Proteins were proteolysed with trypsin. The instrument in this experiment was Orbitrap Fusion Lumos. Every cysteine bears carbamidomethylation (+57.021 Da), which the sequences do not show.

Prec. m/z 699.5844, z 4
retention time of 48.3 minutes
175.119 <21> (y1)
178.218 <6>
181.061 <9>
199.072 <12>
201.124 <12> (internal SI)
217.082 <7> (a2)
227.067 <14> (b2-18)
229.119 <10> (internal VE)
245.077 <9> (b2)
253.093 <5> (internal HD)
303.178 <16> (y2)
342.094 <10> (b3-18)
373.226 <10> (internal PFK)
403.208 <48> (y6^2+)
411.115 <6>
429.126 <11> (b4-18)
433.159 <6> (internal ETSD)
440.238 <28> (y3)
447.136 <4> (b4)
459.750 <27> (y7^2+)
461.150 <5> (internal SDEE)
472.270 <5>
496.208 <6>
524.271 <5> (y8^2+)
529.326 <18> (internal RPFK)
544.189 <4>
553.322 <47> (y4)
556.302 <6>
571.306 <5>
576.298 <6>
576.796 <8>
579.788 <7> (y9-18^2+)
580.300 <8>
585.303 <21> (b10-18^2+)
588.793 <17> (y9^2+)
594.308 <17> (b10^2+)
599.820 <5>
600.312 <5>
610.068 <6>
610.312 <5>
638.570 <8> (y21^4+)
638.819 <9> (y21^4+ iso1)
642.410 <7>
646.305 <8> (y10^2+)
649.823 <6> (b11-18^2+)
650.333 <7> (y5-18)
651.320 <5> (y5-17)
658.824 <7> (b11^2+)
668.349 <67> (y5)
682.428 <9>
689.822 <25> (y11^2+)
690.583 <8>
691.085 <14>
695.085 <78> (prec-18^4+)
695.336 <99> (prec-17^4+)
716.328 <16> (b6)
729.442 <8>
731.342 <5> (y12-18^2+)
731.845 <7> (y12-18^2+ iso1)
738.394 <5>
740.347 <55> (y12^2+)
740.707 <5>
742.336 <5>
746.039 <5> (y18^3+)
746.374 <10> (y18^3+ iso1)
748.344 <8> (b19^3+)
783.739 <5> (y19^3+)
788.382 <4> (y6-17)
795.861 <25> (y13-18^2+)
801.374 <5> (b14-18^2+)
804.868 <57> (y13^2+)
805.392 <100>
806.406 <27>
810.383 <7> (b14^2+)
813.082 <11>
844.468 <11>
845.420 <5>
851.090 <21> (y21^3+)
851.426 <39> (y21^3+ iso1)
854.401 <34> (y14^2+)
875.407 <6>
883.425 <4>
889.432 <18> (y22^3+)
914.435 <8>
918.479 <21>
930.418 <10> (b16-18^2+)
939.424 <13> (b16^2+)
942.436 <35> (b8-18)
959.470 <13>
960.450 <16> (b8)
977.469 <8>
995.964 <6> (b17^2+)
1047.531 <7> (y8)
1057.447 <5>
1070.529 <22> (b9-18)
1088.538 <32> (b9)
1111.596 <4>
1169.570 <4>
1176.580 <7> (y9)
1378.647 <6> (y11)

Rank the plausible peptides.
EDDSIRPFKVETSDEEIHDLHQR (almost certain, 99%)